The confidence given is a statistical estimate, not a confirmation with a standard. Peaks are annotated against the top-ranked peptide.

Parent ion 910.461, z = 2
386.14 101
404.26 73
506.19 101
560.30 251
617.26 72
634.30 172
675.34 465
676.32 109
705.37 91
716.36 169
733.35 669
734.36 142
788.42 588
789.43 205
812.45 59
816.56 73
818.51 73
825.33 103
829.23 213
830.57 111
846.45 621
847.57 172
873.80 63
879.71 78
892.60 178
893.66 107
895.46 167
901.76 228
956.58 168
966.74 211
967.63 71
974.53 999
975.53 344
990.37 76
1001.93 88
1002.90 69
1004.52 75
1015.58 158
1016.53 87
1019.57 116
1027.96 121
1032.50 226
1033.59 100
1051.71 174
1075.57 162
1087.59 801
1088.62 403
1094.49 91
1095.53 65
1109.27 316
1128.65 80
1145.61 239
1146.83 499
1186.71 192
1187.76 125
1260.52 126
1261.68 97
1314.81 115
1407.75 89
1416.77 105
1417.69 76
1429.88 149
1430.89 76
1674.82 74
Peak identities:
| m/z | ion |
|---|---|
| 404.26 | y3 |
| 560.30 | y5 |
| 675.34 | y6 |
| 788.42 | y7 |
| 974.53 | y8 |
| 1087.59 | y9 |
| 1186.71 | y10 |
| 1314.81 | y11 |
| 1429.88 | y12 |
| 825.33 | y14^2+ |
| 506.19 | b4 |
| 634.30 | b5 |
| 733.35 | b6 |
| 846.45 | b7 |
| 1032.50 | b8 |
| 1145.61 | b9 |
| 1260.52 | b10 |
| 1416.77 | b12 |
| 956.58 | y8-18 |
| 816.56 | y14-18^2+ |
| 617.26 | b5-17 |
| 716.36 | b6-17 |
| 1015.58 | b8-17 |
| 1128.65 | b9-17 |
| 705.37 | a6 |
| 818.51 | a7 |
| 1004.52 | a8 |
| 901.76 | precursor-18^2+ |
| 676.32 | y6 isotope |
| 734.36 | b6 isotope |
| 789.43 | y7 isotope |
| 847.57 | b7 isotope |
| 975.53 | y8 isotope |
| 1016.53 | b8-17 isotope |
| 1033.59 | b8 isotope |
| 1088.62 | y9 isotope |
| 1187.76 | y10 isotope |
| 1261.68 | b10 isotope |
| 1417.69 | b12 isotope |
| 1430.89 | y12 isotope |
Proposed peptide: (cam)-LGYDQVLWLDGVEQK
Assignment confidence: weak
Precursor neutral mass: 1818.907 Da

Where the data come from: Species: Staphylococcus aureus subsp. aureus str. Newman. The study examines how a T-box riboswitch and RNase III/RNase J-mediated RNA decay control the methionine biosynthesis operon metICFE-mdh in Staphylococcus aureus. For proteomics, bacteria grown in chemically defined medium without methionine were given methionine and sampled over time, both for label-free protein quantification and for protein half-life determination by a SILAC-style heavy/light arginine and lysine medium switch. Experimental condition: strain: Newman; material: cells; medium: chemically defined medium without methionine; treatment: methionine addition after methionine deprivation; dose: 10 mM methionine; time: 60 min after methionine addition; method: Orbitrap Elite, label-free. Protease used: trypsin. Fragmentation was done with CID. Fragments were measured at unit resolution, so match them within 0.5 m/z.